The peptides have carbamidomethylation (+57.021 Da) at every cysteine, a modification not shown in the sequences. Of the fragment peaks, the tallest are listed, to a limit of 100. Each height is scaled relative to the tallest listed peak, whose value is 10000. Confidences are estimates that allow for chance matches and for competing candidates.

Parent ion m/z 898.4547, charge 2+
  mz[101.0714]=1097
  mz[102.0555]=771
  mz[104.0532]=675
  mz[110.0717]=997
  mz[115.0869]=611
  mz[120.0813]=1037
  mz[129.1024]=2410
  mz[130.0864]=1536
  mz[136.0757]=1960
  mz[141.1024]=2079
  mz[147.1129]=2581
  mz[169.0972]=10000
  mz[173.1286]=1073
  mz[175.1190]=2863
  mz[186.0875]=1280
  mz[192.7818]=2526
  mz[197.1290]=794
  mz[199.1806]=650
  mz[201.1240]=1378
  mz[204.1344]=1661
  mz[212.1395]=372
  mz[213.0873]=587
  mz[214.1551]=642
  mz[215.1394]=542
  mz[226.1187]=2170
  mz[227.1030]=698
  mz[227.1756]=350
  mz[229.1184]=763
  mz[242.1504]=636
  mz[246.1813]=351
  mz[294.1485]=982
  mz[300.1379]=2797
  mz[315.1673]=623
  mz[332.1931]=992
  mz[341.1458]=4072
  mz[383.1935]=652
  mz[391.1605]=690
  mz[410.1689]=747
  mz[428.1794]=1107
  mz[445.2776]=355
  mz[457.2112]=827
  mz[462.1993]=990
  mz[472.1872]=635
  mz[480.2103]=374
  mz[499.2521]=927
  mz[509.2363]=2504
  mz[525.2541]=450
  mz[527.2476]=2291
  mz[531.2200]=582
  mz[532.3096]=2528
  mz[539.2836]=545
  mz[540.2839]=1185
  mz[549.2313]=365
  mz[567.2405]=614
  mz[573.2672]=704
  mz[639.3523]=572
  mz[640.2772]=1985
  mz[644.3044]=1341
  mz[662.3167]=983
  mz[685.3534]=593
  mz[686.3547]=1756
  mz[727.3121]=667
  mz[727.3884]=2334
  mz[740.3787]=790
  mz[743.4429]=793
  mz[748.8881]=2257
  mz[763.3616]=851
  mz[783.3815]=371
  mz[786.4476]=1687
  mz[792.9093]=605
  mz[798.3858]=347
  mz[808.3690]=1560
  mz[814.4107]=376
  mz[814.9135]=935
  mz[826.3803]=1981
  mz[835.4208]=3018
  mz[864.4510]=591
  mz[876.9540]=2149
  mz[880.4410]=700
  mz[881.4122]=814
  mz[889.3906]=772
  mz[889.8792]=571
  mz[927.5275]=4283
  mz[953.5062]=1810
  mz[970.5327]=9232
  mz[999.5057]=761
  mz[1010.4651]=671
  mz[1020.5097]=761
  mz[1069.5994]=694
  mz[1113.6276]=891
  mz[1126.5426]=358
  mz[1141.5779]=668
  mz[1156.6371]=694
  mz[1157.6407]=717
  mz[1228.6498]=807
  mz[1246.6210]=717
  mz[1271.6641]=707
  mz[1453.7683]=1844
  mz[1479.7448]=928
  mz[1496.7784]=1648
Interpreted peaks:
147.11 → y1 +K
204.13 → y2 +G
332.19 → y3 +Q
445.28 → y4 +L
532.31 → y5 +S
786.45 → y7 +PR[+0.9840]
970.53 → y9 +PS
1069.60 → y10 +V
1156.64 → y11 +S
1271.66 → y12 +D
1496.78 → y14 +PQ
748.89 → y14++
814.41 → y15++ +M
169.10 → b2 +PA
300.14 → b3 +M
525.25 → b5 +PQ
640.28 → b6 +D
727.31 → b7 +S
826.38 → b8 +V
1010.47 → b10 +PS
129.10 → y1-H2O
130.09 → y1-NH3
315.17 → y3-NH3
953.51 → y9-NH3
1479.74 → y14-NH3
740.38 → y14-NH3++
808.37 → b8-H2O
141.10 → a2
798.39 → a8
173.13 → int(SL-CO)
186.09 → int(QG)
197.13 → int(VP)
201.12 → int(SL)
214.16 → int(LQ-CO)
226.12 → int(PQ)
242.15 → int(LQ)
341.15 → int(PQD)
428.18 → int(PQDS)
472.19 → int(MPQD)
527.25 → int(PQDSV)
101.07 → immonium Q
104.05 → immonium M
1157.64 → y11 M+1
Leading candidate: PAMPQDSVPSPR[+0.9840]SLQGK
ID confidence: likely
Other possibilities: PAMPQDSVPSPRSLQ[+0.9840]GK (long shot)
Localization is not certain.
Species: Homo sapiens

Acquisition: Organism(s): Homo sapiens. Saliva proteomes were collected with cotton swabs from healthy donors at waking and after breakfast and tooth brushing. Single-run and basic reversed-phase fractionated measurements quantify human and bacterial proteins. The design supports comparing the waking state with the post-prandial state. Sample details: material: saliva; clinical group: healthy; fraction: 1. The enzyme used for digestion was trypsin. For these spectra the fragmentation method was HCD.